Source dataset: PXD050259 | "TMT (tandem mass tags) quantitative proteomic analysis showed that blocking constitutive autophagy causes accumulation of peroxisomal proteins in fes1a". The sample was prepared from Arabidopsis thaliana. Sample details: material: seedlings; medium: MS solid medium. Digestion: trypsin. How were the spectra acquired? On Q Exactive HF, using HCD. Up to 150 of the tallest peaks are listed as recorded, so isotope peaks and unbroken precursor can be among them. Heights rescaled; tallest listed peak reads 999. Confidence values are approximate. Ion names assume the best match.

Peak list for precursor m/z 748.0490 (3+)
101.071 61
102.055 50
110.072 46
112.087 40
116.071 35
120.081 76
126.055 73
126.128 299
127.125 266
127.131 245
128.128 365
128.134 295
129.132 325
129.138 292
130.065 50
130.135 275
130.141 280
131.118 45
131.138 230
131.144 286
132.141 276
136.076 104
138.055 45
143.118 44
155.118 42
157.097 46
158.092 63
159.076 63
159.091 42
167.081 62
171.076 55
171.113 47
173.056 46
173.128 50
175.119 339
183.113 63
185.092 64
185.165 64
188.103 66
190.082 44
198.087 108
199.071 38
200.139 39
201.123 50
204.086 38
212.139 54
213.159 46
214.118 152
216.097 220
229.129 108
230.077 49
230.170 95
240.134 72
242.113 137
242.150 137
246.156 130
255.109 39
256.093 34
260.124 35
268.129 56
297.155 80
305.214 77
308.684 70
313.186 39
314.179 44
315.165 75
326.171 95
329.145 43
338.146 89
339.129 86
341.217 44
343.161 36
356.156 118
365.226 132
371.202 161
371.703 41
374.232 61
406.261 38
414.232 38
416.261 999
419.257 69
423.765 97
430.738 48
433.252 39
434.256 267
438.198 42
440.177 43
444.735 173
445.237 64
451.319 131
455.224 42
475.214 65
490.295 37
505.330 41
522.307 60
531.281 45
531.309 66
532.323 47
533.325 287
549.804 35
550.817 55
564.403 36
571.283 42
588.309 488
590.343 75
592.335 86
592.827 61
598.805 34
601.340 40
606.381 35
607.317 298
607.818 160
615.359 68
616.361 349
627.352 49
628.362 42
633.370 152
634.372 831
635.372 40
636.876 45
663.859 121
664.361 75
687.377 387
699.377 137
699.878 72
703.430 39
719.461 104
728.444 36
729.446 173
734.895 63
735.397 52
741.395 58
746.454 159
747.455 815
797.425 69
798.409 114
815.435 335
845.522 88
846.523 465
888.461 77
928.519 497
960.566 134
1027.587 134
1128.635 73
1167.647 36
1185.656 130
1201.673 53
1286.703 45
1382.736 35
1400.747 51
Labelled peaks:
y2 +NG	190.082
y5 +PST	475.214
b1 +[TMTpro]-N	419.257
b2 +A	490.295
b3 +H	627.352
b3++	314.179
b4 +N	741.395
b4++	371.202
b5 +F	888.461
b5++	444.735
b7++ +PL	549.804
b8++ +D	607.317
b9++ +L	663.859
b10++ +A	699.377
b11++ +A	734.895
y2-NH3	173.056
b8-NH3++	598.805
E immonium	102.055
H immonium	110.072
F immonium	120.081
intact tag	305.214
tag reporter	126.128
tag reporter	127.125
tag reporter	127.131
tag reporter	128.128
tag reporter	128.134
tag reporter	129.132
tag reporter	129.138
tag reporter	130.135
tag reporter	130.141
tag reporter	131.138
tag reporter	131.144
tag reporter	132.141
b4++ 13C	371.703
b5++ 13C	445.237
b8++ 13C	607.818
b9++ 13C	664.361
b10++ 13C	699.878
b11++ 13C	735.397
What it could be:
1. [TMTpro]-NAHNFPLDLAAVEAPSTNG [high]
Modifications: a TMTpro tag on the N-terminus
Elemental formula: C92[13C]7H153N25[15N]2O32
Monoisotopic mass: 2241.1351 Da
Share of listed intensity explained: 30%
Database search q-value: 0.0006
Source protein: Photosystem II protein D1 (psbA, P83755)
Neutral mass: 2241.125 Da